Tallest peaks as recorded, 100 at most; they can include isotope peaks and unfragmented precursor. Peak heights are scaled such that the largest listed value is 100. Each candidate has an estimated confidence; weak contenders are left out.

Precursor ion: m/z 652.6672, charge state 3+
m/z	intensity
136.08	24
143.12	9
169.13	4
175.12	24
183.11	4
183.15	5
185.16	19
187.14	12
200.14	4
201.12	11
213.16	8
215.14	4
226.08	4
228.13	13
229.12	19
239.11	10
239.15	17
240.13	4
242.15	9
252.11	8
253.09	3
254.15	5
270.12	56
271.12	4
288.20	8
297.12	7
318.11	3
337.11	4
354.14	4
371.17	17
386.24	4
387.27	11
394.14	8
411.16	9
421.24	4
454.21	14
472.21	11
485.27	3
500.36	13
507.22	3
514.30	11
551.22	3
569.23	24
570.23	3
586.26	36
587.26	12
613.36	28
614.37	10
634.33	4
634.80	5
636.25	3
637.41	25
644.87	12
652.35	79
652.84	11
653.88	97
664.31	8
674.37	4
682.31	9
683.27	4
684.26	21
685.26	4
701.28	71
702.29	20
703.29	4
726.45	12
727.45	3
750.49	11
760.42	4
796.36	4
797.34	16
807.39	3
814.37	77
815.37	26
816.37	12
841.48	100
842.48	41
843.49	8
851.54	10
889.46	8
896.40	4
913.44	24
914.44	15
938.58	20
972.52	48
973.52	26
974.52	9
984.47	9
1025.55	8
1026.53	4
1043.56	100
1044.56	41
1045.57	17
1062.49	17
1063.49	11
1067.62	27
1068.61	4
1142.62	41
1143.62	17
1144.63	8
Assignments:
ion	m/z
y2 +HN	270.12
y3 +T	371.17
y4 +T	472.21
y5 +N	586.26
y6 +D	701.28
y7 +I	814.37
y8 +V	913.44
y9 +A	984.47
b4	386.24
b5 +Q	514.30
b6 +V	613.36
b7 +L	726.45
b8 +D	841.48
b8++	421.24
b9 +M	972.52
b10 +A	1043.56
b11 +V	1142.62
y2-H2O	252.11
y2-NH3	253.09
y3-NH3	354.14
y5-NH3	569.23
y6-H2O	683.27
y6-NH3	684.26
y7-H2O	796.36
y7-NH3	797.34
y8-NH3	896.40
b10-H2O	1025.55
b10-NH3	1026.53
int. TV-H2O	183.11
int. VL-CO	185.16
int. VQ-CO	200.14
int. TV	201.12
int. VL	213.16
int. VQ	228.13
int. LD	229.12
int. TH	239.11
int. DMA	318.11
y2 M+1	271.12
y5-NH3 M+1	570.23
y5 M+1	587.26
b6 M+1	614.37
y6-NH3 M+1	685.26
y6 M+1	702.29
y6 M+2	703.29
b7 M+1	727.45
y7 M+1	815.37
y7 M+2	816.37
b8 M+1	842.48
b8 M+2	843.49
y8 M+1	914.44
b9 M+1	973.52
b9 M+2	974.52
b10 M+1	1044.56
b10 M+2	1045.57
b11 M+1	1143.62
b11 M+2	1144.63
Candidate: KGTVQVLDMAVIDNTTHN
Match confidence: 0.99
Also possible: none close
Chemical formula: C82H138N24O29S | Precursor mass error: +0.8 ppm | Explained intensity: 66% | Cleavages seen: 13 of 17 | From protein: Ribosome maturation protein SDO1 (SDO1, Q07953) | Position in protein: 233-250 | Protein's organism: Saccharomyces cerevisiae | Measured neutral mass: 1954.980 Da

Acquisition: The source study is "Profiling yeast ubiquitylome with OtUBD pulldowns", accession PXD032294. The sample under study is from Saccharomyces cerevisiae. Recorded for this sample: material: whole cell lysate, affinity pulldown eluate; medium: YPD; time: mid-exponential phase. The proteins were cleaved with trypsin. Measurements were performed with Q Exactive as the instrument.